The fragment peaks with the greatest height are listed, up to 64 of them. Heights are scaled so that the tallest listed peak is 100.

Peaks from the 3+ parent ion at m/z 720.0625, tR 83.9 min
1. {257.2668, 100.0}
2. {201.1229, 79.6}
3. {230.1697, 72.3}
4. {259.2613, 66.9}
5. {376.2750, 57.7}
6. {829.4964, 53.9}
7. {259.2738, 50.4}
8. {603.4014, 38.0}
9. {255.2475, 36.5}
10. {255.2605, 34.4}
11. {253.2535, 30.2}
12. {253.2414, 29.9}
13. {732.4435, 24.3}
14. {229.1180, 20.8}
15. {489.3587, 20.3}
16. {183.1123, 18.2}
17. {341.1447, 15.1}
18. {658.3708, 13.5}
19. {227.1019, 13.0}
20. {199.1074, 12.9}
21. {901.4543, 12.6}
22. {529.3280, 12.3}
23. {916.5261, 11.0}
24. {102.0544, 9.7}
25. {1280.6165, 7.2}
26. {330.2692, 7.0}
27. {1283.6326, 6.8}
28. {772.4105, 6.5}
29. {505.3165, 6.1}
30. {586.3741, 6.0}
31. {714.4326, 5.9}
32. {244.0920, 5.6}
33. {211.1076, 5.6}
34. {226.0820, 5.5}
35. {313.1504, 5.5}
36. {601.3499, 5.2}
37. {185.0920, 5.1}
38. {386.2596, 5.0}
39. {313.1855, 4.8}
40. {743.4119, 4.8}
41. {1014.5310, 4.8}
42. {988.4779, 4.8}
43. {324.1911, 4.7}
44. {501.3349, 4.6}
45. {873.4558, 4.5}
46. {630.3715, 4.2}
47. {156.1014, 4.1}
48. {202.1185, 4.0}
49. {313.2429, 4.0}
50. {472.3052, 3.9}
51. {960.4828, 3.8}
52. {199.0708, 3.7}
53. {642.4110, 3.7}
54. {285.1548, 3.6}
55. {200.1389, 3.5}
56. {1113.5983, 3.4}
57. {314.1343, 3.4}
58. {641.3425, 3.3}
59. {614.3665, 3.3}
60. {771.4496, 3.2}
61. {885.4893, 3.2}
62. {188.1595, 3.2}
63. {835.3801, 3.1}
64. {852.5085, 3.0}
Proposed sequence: EVLGNK(tmt)ENESPENIK(tmt)
Probability correct: 99%
Close rivals: -
Mods: a TMT 6/10/11-plex tag on K6 and a TMT 6/10/11-plex tag on K15
Monoisotopic mass: 2157.1683 Da
Precursor mass error: -1.2 ppm
Explained intensity: 47%
Backbone bonds with an ion: 8 of 14
Observed mass: 2157.166 Da
Residues the ladder does not order: E1-V2, L3-N8
Fragment annotation:
ion	m/z
a1	102.0544
a2	201.1229
b2-H2O	211.1076
b2	229.1180
tag ion	230.1697
internal LGN	285.1548
internal ESP	314.1343
b3-H2O	324.1911
internal PEN	341.1447
y1	376.2750
y2	489.3587
internal GNK(tmt)	529.3280
y3-NH3	586.3741
internal NK(tmt)E	601.3499
y3	603.4014
internal LGNK(tmt)	642.4110
internal GNK(tmt)E	658.3708
y4-H2O	714.4326
y4	732.4435
y5	829.4964
b6-H2O	852.5085
y6	916.5261
b8	1113.5983

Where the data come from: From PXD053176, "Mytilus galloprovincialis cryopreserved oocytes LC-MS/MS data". The sample was obtained from Mytilus galloprovincialis. Recorded for this sample: material: oocytes; multiplexed conditions: seawater control, DMSO 1.5 M, ethylene glycol 1.5 M, each cryoprotectant with flash freezing or monitored slow freezing; fraction: 1. Proteins were subjected to digestion with trypsin. The instrument was LTQ Orbitrap Elite.